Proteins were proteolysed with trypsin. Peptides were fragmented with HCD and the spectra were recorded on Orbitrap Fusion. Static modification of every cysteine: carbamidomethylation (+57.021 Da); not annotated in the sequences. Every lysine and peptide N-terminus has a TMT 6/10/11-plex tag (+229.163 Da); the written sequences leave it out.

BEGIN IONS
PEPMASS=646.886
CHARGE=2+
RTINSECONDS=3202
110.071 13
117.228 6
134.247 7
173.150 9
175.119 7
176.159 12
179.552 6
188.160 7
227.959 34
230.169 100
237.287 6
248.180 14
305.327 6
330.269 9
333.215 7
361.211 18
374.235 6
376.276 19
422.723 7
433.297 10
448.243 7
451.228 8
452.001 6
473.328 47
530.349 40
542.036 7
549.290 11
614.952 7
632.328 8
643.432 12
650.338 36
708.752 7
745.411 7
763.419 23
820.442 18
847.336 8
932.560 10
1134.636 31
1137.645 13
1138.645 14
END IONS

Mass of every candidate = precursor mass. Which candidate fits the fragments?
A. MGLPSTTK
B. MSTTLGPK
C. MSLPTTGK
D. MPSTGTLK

B, MSTTLGPK.

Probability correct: 0.99
Explained peaks: {"intact tag": 230.169, "y2": 473.328, "y3": 530.349, "b4": 650.338, "b5": 763.419, "y1": 376.276, "b1": 361.211, "b6": 820.442, "y4": 643.432, "b3": 549.290, "y7": 932.560, "b4-H2O": 632.328, "b2": 448.243, "b5-H2O": 745.411, "a1": 333.215}